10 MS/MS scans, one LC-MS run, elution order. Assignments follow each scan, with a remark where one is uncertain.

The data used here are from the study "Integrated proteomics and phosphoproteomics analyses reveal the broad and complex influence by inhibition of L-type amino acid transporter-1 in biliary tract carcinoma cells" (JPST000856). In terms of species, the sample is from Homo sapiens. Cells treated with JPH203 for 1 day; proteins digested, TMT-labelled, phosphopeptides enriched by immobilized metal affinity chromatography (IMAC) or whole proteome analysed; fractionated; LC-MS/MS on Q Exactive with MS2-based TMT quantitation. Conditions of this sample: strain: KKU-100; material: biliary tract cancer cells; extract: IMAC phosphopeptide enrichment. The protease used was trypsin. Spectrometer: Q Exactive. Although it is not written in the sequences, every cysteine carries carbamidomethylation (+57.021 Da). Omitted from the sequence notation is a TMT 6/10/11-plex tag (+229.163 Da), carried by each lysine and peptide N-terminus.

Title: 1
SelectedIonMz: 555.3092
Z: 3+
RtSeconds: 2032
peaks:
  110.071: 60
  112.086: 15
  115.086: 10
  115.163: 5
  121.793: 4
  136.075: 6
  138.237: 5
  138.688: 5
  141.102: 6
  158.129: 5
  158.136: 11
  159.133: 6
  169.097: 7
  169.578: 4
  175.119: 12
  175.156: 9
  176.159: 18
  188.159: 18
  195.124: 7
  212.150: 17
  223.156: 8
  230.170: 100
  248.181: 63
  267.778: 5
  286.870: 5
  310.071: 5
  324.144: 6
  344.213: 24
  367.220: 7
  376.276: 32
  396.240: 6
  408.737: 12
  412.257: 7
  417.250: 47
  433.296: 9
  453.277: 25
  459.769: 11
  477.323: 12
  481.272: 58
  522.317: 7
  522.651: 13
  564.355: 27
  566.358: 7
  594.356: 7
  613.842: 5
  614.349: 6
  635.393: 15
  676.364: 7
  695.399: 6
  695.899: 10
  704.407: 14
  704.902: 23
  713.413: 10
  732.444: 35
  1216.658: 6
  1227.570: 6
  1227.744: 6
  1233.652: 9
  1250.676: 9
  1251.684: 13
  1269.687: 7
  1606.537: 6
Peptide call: NHIRT[+79.9663]PASTK isolated at M+1
Match probability: 99%
Competing matches: -
Formula: C63[13C]8H122N19[15N]2O22P | Theoretical neutral mass: 1661.9020 Da | Species: Homo sapiens
What each peak is: immonium H (110.07), immonium R-NH3 (112.09), intact tag (230.17), b1 (344.21), b4-NH3++ (367.22), y1 (376.28), b5-H3PO4++ (417.25), a2 (453.28), y2 (477.32), b2 (481.27), precursor-H3PO4+++ (522.32), precursor-H3PO4+++ isotope (522.65), y3 (564.36), a3 (566.36), b3 (594.36), y4 (635.39), y5 (732.44)

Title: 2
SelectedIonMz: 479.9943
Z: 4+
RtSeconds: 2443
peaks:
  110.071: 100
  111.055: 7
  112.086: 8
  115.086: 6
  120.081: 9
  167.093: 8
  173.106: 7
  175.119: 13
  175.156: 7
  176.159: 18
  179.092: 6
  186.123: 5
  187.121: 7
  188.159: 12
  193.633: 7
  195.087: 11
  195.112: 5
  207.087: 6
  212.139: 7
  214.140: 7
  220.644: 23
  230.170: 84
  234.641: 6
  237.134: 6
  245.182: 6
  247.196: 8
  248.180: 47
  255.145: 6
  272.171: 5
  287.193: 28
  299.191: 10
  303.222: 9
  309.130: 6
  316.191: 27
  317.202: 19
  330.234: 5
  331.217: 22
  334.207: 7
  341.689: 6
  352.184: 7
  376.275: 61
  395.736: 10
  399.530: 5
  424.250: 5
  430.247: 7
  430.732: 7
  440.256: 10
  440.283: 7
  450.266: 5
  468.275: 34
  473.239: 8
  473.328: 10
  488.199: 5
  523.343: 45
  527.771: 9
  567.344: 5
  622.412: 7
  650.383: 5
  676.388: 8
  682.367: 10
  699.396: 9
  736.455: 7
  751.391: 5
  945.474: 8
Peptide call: THVDS[+79.9663]HGHNVFK isolated at M+1
Match probability: 98%
Competing matches: -
Formula: C76[13C]8H129N22[15N]2O25P | Theoretical neutral mass: 1914.9507 Da | Species: Homo sapiens
What each peak is: immonium H (110.07), immonium F (120.08), int(HG-CO) (167.09), int(HG) (195.09), intact tag (230.17), b2++ (234.64), int(HV) (237.13), a1 (303.22), int(GHN) (309.13), b1 (331.22), b4++ (341.69), y1 (376.28), a2 (440.28), b2-H2O (450.27), b2 (468.28), b7-H3PO4++ (473.24), y2 (523.34), b3 (567.34), y3 (622.41), b4 (682.37), y4 (736.46), b5-H3PO4 (751.39), b7-H3PO4 (945.47)

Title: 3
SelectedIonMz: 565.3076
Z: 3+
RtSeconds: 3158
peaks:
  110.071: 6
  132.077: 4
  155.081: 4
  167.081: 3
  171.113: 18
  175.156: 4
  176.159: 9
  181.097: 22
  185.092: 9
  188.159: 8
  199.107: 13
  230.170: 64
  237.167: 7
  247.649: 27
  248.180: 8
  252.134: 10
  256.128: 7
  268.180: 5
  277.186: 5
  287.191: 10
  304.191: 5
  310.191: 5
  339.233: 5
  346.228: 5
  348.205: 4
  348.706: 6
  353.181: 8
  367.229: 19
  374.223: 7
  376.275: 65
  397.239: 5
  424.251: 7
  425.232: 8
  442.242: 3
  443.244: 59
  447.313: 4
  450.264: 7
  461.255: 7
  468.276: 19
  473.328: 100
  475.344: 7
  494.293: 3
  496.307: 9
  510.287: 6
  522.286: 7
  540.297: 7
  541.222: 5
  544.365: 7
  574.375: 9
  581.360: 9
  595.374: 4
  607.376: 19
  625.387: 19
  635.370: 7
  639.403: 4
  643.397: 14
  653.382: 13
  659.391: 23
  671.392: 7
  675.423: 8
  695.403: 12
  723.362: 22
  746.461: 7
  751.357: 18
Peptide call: HTLNQIDS[+79.9663]VK isolated at M+1
Match probability: 98%
Competing matches: -
Formula: C65[13C]8H124N17[15N]2O24P | Theoretical neutral mass: 1691.9013 Da | Species: Bos taurus
What each peak is: immonium H (110.07), intact tag (230.17), a1 (339.23), b4++ (348.21), b4++ isotope (348.71), b1 (367.23), y1 (376.28), b2-H2O (450.26), b2 (468.28), y2 (475.34), y3-H3PO4 (544.37), b3 (581.36), y4-H3PO4 (659.39), b4 (695.40)

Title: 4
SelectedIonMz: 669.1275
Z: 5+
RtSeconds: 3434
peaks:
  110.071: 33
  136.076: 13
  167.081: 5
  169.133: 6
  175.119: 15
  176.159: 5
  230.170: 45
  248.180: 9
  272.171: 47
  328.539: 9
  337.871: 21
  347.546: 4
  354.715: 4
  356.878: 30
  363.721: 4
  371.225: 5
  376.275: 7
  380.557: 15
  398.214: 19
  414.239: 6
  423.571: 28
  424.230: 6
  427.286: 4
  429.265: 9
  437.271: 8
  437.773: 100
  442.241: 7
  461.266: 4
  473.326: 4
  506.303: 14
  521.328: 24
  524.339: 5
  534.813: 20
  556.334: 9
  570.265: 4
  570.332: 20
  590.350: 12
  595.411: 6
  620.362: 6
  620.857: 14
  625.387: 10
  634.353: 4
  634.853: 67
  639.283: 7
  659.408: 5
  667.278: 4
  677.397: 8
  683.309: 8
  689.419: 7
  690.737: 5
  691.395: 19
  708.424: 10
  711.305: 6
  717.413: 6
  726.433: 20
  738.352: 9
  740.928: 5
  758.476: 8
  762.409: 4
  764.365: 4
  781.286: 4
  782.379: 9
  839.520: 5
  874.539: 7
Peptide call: AKTDHGAEIVYKS[+79.9663]PVVS[+79.9663]GDTS[+79.9663]PR
Match probability: 60%
Competing matches: AKTDHGAEIVY[+79.9663]KSPVVS[+79.9663]GDTS[+79.9663]PR, 15%; AKTDHGAEIVYKS[+79.9663]PVVS[+79.9663]GDT[+79.9663]SPR, 5%
Localization is not certain.
Species: Homo sapiens
What each peak is under the best match: immonium H (110.07), immonium Y (136.08), y1 (175.12), intact tag (230.17), y2 (272.17), b5+++ (337.87), b6+++ (356.88), b7+++ (380.56), b8+++ (423.57), b4++ (437.77), y4-H3PO4 (442.24), b9+++ (461.27), b5++ (506.30), int(YK) (521.33), b6++ (534.81), b7++ (570.33), b8++ (634.85), b9++ (691.40), b10++ (740.93), y7-H3PO4 (781.29), b4 (874.54)

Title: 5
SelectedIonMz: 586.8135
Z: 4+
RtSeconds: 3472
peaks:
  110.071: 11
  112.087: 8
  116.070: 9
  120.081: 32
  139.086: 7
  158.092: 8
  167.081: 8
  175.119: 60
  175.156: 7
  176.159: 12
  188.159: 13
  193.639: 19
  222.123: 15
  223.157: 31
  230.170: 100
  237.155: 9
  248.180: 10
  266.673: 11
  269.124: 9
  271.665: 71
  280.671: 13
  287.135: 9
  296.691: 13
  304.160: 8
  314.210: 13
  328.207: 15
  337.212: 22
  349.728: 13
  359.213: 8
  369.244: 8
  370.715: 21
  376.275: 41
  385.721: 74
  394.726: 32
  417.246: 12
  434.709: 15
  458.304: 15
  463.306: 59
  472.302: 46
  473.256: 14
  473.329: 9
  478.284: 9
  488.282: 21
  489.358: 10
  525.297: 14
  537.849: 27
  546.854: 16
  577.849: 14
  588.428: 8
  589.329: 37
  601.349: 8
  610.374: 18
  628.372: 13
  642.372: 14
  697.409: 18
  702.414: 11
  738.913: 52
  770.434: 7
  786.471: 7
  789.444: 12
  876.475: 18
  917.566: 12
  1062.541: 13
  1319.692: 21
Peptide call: RSS[+79.9663]LN[+0.9840]GKGESSLTALER
Match probability: 90%
Competing matches: -
Formula: C89[13C]8H169N26[15N]2O36P | Theoretical neutral mass: 2343.2201 Da | Species: Homo sapiens
What each peak is: immonium R-NH3 (112.09), y1-NH3 (158.09), y1 (175.12), b1++ (193.64), intact tag (230.17), b2++ (237.16), b3-H3PO4++ (271.67), y2-NH3 (287.14), y2 (304.16), b4-H3PO4++ (328.21), b5-H3PO4++ (385.72), y3 (417.25), b5++ (434.71), y4 (488.28), y5 (589.33), int(GKGE) (601.35), y6 (702.41), y12++ (738.91), b5-H3PO4 (770.43), y7 (789.44), y8 (876.48), y10 (1062.54)

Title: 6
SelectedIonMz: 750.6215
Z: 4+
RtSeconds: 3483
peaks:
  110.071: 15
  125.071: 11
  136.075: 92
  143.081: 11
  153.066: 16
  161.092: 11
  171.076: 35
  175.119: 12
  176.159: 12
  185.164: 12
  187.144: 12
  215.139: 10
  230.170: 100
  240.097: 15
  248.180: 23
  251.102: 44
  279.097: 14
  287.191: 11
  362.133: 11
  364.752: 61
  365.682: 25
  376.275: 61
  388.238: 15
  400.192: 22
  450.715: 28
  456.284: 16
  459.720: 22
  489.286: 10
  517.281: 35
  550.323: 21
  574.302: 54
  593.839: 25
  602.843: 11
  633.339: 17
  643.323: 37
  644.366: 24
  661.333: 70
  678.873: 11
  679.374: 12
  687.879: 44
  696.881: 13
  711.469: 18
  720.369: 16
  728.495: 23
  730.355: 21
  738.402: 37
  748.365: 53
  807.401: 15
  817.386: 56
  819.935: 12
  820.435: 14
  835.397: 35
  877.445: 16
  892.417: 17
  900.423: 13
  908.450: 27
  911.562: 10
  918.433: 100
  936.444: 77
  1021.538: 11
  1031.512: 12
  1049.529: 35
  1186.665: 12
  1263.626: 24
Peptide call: GTEGSSSTLVDYTSTSSTGGS[+79.9663]PVRK
Match probability: 95%
Competing matches: -
Formula: C116[13C]8H206N31[15N]2O50P | Theoretical neutral mass: 2998.4538 Da | Species: Homo sapiens
What each peak is: immonium Y (136.08), int(TL-CO) (187.14), int(TL) (215.14), intact tag (230.17), int(DY-CO) (251.10), int(DY) (279.10), b1 (287.19), y4++ (364.75), y1 (376.28), b2 (388.24), y7-H3PO4++ (456.28), a3 (489.29), b3 (517.28), y9-H3PO4++ (550.32), b4 (574.30), y10-H3PO4++ (593.84), a5 (633.34), b5-H2O (643.32), y11-H3PO4++ (644.37), b5 (661.33), y12-H3PO4++ (687.88), y4-NH3 (711.47), a6 (720.37), y4 (728.50), b6-H2O (730.36), y13-H3PO4++ (738.40), b6 (748.37), a7 (807.40), b7-H2O (817.39), y14-H3PO4++ (819.94), y14-H3PO4++ isotope (820.44), b7 (835.40), y15-H3PO4++ (877.45), a8 (908.45), y7-H3PO4 (911.56), b8-H2O (918.43), b8 (936.44), a9 (1021.54), b9-H2O (1031.51), b9 (1049.53), y10-H3PO4 (1186.67), b11 (1263.63)

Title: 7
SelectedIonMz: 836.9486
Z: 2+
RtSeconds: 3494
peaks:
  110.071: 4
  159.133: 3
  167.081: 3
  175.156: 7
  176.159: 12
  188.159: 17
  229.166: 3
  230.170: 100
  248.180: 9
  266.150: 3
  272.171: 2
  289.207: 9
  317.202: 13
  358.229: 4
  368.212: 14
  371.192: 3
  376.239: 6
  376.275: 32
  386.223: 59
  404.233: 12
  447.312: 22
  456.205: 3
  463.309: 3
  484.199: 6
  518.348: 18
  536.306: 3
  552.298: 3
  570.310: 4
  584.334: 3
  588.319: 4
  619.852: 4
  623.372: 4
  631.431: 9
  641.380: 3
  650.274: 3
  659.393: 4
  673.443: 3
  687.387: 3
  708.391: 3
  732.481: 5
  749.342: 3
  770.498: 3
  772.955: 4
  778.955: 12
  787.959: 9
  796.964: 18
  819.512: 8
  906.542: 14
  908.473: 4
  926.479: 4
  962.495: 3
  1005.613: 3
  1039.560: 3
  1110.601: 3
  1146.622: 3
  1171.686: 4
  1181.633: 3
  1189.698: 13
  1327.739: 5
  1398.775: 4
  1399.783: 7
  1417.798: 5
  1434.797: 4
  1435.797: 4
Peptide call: SS[+79.9663]PSVSSTLAAK
Match probability: 99%
Competing matches: -
Formula: C63[13C]8H124N15[15N]2O26P | Theoretical neutral mass: 1671.8850 Da | Species: Homo sapiens
What each peak is: intact tag (230.17), a1 (289.21), b1 (317.20), int(PSVS) (371.19), y1 (376.28), b2-H3PO4 (386.22), y2 (447.31), a2 (456.21), b2 (484.20), y3 (518.35), b4-H3PO4 (570.31), y4 (631.43), b4-H2O (650.27), y5 (732.48), b5-H2O (749.34), precursor-H3PO4++ (787.96), y6 (819.51), y7 (906.54), y8 (1005.61), y10-H2O (1171.69), y10 (1189.70)

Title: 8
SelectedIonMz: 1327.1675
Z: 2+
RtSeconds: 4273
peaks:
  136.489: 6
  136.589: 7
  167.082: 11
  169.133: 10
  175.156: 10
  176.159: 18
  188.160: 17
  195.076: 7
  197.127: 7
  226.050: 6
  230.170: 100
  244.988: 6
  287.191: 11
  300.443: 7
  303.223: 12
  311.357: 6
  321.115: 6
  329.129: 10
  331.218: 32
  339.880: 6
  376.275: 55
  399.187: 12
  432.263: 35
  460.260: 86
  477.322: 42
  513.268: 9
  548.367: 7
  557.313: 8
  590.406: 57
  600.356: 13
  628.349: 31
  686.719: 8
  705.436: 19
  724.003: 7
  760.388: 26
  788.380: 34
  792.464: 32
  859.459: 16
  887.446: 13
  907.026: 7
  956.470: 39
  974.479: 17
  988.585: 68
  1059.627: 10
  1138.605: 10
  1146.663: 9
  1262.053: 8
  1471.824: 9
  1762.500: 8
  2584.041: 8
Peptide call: TEPACVS[+79.9663]PIQNSAPVSDLTK isolated at M+1
Match probability: 55%
Competing matches: TEPACVSPIQNS[+79.9663]APVSDLTK isolated at M+1, 25%; TEPACVS[+79.9663]PIQN[+0.9840]SAPVSDLTK, 15%
Species: Homo sapiens
What each peak is under the best match: int(PV-CO) (169.13), int(PV) (197.13), intact tag (230.17), a1 (303.22), int(PAC) (329.13), b1 (331.22), y1 (376.28), int(PVSD) (399.19), a2 (432.26), b2 (460.26), y2 (477.32), b3 (557.31), y3 (590.41), a4 (600.36), b4 (628.35), y4 (705.44), a5 (760.39), b5 (788.38), y5 (792.46), b6 (887.45), b7-H3PO4 (956.47), y7 (988.59), y8 (1059.63), y9 (1146.66)

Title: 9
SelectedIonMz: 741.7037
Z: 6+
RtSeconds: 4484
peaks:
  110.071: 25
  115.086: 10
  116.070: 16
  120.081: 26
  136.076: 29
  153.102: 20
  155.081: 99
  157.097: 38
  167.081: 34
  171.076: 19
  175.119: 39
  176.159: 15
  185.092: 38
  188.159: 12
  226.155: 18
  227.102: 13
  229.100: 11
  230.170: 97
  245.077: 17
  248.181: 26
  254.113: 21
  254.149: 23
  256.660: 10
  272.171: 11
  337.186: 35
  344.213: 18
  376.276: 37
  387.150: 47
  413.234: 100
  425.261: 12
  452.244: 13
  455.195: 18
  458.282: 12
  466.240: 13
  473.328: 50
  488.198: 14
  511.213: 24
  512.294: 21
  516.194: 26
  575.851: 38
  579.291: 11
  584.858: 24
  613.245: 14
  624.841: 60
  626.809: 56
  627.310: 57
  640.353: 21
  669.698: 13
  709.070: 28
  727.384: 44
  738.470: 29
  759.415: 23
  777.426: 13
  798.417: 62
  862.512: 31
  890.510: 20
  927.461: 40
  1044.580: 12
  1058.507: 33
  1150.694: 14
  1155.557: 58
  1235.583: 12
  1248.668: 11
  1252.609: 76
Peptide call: NS[+79.9663]PVTKT[+79.9663]PPRDLPTIPGVTSPSSDEPPMEASQSHLR isolated at M+1
Match probability: 50%
Competing matches: NS[+79.9663]PVT[+79.9663]KTPPRDLPTIPGVTSPSSDEPPMEASQSHLR isolated at M+1, 10%; NS[+79.9663]PVTKTPPRDLPTIPGVTS[+79.9663]PSSDEPPMEASQSHLR isolated at M+1, 10%
Localization is not certain.
What each peak is under the best match: immonium H (110.07), y1 (175.12), intact tag (230.17), int(PGV) (254.15), b1 (344.21), int(PSSD) (387.15), b2-H3PO4 (413.23), y3 (425.26), int(EPPM) (455.20), int(PPRD) (466.24), b2 (511.21), y4 (512.29), int(PSSDE) (516.19), int(PSSDEP) (613.25), b7-H3PO4++ (624.84), y11++ (626.81), y11++ isotope (627.31), y5 (640.35), y6 (727.38), y7 (798.42), y8 (927.46), y9 (1058.51), y10 (1155.56), y11-NH3 (1235.58), b7-H3PO4 (1248.67), y11 (1252.61)

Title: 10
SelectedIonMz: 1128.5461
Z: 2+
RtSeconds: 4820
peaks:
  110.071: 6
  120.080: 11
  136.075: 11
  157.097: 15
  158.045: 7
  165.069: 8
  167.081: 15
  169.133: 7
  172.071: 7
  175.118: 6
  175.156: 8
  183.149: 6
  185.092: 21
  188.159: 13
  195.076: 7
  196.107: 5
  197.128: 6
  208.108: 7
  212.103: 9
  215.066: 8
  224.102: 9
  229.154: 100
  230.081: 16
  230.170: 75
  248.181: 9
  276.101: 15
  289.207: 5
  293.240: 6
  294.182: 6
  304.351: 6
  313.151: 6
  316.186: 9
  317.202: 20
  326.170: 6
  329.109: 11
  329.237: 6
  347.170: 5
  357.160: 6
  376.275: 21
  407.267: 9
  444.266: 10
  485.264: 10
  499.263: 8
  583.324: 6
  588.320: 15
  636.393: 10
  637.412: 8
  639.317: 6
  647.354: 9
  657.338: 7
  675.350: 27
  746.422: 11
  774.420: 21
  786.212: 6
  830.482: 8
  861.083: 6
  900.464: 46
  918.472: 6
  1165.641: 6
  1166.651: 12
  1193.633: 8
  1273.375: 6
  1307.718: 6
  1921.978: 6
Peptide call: SPSSSVGS[+79.9663]PPVLYM[+15.9949]QPSPL isolated at M+1
Match probability: 70%
Competing matches: SPSSSVGSPPVLYM[+15.9949]QPS[+79.9663]PL isolated at M+1, 10%
Localization is not certain.
Species: Homo sapiens
What each peak is under the best match: immonium Y (136.08), y2 (229.15), intact tag (230.17), a1 (289.21), int(PPV) (294.18), int(QPS) (313.15), y3 (316.19), b1 (317.20), int(PPVL) (407.27), b4 (588.32), a5 (647.35), b5-H2O (657.34), b5 (675.35), a6 (746.42), b6 (774.42), b8-H3PO4 (900.46), b11-H3PO4 (1193.63)